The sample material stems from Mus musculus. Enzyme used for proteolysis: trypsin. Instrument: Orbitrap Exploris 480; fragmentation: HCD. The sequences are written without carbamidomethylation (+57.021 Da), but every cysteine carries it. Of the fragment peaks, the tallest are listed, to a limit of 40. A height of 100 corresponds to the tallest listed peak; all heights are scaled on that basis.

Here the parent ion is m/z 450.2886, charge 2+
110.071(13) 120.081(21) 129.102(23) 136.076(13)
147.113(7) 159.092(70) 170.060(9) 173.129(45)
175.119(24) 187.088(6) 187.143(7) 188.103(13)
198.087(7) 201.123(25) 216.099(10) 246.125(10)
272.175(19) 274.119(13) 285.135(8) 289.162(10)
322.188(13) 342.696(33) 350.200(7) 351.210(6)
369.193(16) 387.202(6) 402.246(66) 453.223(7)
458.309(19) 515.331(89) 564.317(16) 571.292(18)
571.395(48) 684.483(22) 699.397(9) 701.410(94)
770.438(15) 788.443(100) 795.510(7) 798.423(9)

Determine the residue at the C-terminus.
It is arginine (R).

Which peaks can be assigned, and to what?
571.40  y5+
175.12  y1+
684.48  y6+
458.31  y4+
188.10  a2+
216.10  b2+
198.09  b2-H2O+

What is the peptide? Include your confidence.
{"NTILALVR": "high, 98%"}

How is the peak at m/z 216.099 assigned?
The peak at m/z 216.099 belongs to b2+, i.e. the first 2 residues (NT), charge 1+.

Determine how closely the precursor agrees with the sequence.
Calc. m/z 450.2873, error +2.9 ppm.